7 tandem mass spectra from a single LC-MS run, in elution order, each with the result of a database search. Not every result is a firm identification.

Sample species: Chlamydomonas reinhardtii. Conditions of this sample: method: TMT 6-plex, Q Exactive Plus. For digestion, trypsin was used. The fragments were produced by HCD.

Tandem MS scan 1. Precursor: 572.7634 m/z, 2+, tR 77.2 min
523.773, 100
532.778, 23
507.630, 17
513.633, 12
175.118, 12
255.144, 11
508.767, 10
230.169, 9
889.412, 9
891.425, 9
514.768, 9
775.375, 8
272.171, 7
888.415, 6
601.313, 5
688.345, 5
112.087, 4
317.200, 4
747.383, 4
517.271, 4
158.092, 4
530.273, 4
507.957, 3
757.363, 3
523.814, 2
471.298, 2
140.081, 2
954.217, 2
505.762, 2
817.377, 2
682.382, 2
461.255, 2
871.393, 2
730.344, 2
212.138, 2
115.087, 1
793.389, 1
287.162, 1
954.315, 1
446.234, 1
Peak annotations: 112.087 Imm-R-NH3 | 158.092 y1-NH3 | 175.118 y1 | 230.169 intact tag | 255.144 y2-NH3 | 272.171 y2 | 317.200 b1 | 446.234 y4 | 461.255 b3 | 517.271 y5 | 523.773 p-H3PO4 2+ | 530.273 b4-H3PO4 | 601.313 b5-H3PO4 | 688.345 b6-H3PO4 | 730.344 y8-H3PO4 | 775.375 b7-H3PO4
Best match: [TMT6plex]-SSGS[Phospho]ASSPR
Confidence: 95%

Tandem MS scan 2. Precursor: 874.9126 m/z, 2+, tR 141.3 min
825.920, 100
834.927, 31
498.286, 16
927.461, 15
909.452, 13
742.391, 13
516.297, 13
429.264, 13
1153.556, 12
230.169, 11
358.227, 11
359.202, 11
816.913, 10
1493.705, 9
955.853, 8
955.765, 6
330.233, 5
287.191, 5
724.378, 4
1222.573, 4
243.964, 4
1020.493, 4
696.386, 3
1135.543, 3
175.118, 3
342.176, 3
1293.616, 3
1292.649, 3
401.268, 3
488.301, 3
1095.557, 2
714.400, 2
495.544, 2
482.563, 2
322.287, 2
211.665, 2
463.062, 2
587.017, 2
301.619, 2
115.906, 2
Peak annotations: 175.118 y1 | 230.169 intact tag | 287.191 b1 | 330.233 a2 | 342.176 y3-NH3 | 358.227 b2 | 359.202 y3 | 401.268 a3 | 429.264 b3 | 488.301 a4 | 498.286 b4-H2O | 516.297 b4 | 714.400 a6 | 724.378 b6-H2O | 742.391 b6 | 825.920 p-H3PO4 2+ | 909.452 y11-H3PO4 | 1095.557 b11 | 1135.543 y13-H3PO4 | 1222.573 y14-H3PO4 | 1292.649 b14-H3PO4 | 1293.616 y15-H3PO4
Best match: [TMT6plex]-GAASPEPGGAAAGS[Phospho]PSR
Confidence: 95%

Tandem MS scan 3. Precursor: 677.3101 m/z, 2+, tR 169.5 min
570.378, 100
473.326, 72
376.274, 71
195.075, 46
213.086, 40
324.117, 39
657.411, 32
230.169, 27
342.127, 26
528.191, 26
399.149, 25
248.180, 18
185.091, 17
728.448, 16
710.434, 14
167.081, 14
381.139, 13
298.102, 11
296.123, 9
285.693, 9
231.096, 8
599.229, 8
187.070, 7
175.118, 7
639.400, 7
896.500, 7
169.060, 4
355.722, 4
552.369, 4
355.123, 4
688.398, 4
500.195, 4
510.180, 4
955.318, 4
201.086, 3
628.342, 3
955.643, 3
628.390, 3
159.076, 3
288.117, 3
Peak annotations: 159.076 int AS | 167.081 int SP-H2O | 169.060 int EG-H2O | 185.091 int SP | 187.070 int EG | 201.086 int EA | 213.086 b2-H3PO4 | 230.169 intact tag | 288.117 int EAS | 342.127 b3-H3PO4 | 355.722 y5-H2O 2+ | 376.274 y1 | 399.149 b4-H3PO4 | 473.326 y2 | 528.191 b5-H3PO4 | 552.369 y3-H2O | 570.378 y3 | 599.229 b6-H3PO4 | 639.400 y4-H2O | 657.411 y4 | 710.434 y5-H2O | 728.448 y5 | 896.500 y7-H2O
Best match: [Acetyl]-ST[Phospho]EGEASPPK[TMT6plex]
Confidence: 75%
Alternative assignments: [Acetyl]-S[Phospho]TEGEASPPK[TMT6plex], probability 20%; [Acetyl]-STEGEAS[Phospho]PPK[TMT6plex], probability 5%
The peaks do not settle the modification site.

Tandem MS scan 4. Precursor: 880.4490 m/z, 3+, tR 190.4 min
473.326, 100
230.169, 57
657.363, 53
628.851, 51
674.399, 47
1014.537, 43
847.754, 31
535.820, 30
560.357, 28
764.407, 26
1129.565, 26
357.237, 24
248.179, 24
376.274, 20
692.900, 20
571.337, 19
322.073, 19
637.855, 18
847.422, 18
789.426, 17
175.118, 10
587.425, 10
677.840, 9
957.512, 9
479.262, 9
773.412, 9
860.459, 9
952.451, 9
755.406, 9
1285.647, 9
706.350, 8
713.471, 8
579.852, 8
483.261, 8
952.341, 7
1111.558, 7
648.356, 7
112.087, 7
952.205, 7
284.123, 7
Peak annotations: 230.169 intact tag | 284.123 int PAD | 357.237 b3-H3PO4 2+ | 376.274 y1 | 473.326 y2 | 479.262 y7 2+ | 483.261 b5-H2O 2+ | 535.820 b7-H3PO4 2+ | 560.357 y3 | 571.337 b8-H3PO4 2+ | 587.425 b1 | 628.851 b9-H3PO4 2+ | 657.363 b10-H3PO4 2+ | 674.399 y4 | 677.840 b9 2+ | 706.350 b10 2+ | 713.471 b3-H3PO4 | 764.407 b12-H3PO4 2+ | 789.426 y5 | 860.459 y6 | 957.512 y7 | 1014.537 y8 | 1111.558 y9-H2O | 1129.565 y9 | 1285.647 y11
Best match: [TMT6plex]-K[TMT6plex]GS[Phospho]ATANADGVDGPADNSPK[TMT6plex]
Confidence: 95%

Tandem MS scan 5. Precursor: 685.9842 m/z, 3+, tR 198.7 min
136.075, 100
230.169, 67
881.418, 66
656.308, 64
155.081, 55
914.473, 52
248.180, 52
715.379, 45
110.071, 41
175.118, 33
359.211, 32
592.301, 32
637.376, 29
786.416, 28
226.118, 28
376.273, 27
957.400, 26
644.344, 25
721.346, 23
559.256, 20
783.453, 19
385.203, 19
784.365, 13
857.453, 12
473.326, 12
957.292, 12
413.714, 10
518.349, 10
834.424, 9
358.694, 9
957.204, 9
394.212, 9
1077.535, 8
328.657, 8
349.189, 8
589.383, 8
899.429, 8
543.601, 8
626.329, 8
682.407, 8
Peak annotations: 136.075 Imm-Y | 155.081 int PG | 175.118 y1 | 226.118 int PGA | 230.169 intact tag | 328.657 y8-H3PO4 2+ | 359.211 b1 | 559.256 y7-H3PO4 | 626.329 b4-H2O | 644.344 b4 | 656.308 y8-H3PO4 | 715.379 b5 | 784.365 y10-H3PO4 | 786.416 b6 | 857.453 b7 | 881.418 y11-H3PO4 | 914.473 b8 | 1077.535 b9
Best match: [TMT6plex]-EPSTAAAGYPGAPGSGGGS[Phospho]R
Confidence: 55%
Alternative assignments: [TMT6plex]-EPSTAAAGYPGAPGS[Phospho]GGGSR, probability 45%
The peaks do not settle the modification site.

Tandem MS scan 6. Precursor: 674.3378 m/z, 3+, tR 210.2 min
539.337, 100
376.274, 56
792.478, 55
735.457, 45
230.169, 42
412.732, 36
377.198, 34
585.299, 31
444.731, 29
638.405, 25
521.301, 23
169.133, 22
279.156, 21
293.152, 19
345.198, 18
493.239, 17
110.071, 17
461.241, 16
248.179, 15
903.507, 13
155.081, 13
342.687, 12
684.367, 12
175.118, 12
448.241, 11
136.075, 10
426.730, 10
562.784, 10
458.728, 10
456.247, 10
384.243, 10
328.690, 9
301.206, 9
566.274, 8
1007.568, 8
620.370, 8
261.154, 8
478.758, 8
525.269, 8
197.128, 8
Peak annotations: 110.071 Imm-H | 136.075 Imm-Y | 155.081 int GP | 169.133 int PV-CO | 197.128 int PV | 230.169 intact tag | 293.152 b3 2+ | 301.206 b1 | 342.687 b4 2+ | 376.274 y1 | 377.198 b5-H3PO4 2+ | 384.243 b2-CH4SO | 448.241 b2 | 458.728 b6-H3PO4 2+ | 521.301 b3-CH4SO | 539.337 y2 | 566.274 b8-H3PO4 2+ | 585.299 b3 | 620.370 b4-CH4SO | 638.405 y3 | 684.367 b4 | 735.457 y4 | 792.478 y5 | 903.507 y6-NH3 | 1007.568 y7
Best match: [TMT6plex]-AM[Oxidation]HVS[Phospho]YSQGPVYK[TMT6plex]
Confidence: 99%

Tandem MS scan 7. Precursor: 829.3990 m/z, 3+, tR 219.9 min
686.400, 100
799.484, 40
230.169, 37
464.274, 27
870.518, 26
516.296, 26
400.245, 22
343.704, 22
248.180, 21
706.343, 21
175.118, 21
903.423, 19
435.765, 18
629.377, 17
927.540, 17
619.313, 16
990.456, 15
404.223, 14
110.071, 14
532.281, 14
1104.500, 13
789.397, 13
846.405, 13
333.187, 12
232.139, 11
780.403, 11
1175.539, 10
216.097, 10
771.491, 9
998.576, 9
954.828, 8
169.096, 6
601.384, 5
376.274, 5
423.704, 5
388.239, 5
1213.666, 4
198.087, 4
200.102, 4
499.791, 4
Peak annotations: 175.118 y1 | 198.087 int SQ-H2O | 200.102 int AGA | 216.097 int SQ | 230.169 intact tag | 232.139 y2 | 333.187 y3 | 388.239 b2 | 404.223 y4 | 423.704 y10-H3PO4 2+ | 516.296 b3 | 532.281 y6 | 601.384 a4 | 619.313 y7 | 629.377 b4 | 686.400 b5 | 706.343 y8 | 771.491 a6 | 799.484 b6 | 846.405 y10-H3PO4 | 870.518 b7 | 903.423 y11-H3PO4 | 927.540 b8 | 990.456 y12-H3PO4 | 998.576 b9 | 1104.500 y13-H3PO4 | 1175.539 y14-H3PO4 | 1213.666 b12
Best match: [TMT6plex]-ASQLGLAGASGAANSGGT[Phospho]SSGAATGR
Confidence: 90%
Alternative assignments: [TMT6plex]-ASQLGLAGASGAANSGGTS[Phospho]SGAATGR, probability 5%
The peaks do not settle the modification site.